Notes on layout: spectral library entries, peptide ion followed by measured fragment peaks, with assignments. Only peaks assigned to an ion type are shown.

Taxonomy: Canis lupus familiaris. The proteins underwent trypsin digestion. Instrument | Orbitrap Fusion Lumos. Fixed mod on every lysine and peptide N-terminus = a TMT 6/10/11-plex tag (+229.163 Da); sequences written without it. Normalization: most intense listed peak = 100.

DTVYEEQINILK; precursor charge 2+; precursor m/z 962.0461
230.170 100 intact tag
293.114 15 internal-YE
345.197 38 b1
376.276 66 y1
418.249 21 a2
446.246 32 b2
489.360 53 y2
517.319 20 a3
545.314 46 b3
602.441 18 y3
708.376 45 b4
716.487 31 y4
829.569 18 y5
837.419 32 b5
957.635 16 y6
966.467 36 b6
1066.531 22 a7
1086.677 23 y7
1094.520 70 b7
1207.605 20 b8
1321.648 28 b9
1378.789 18 y9
1434.731 18 b10
Conf.: near certain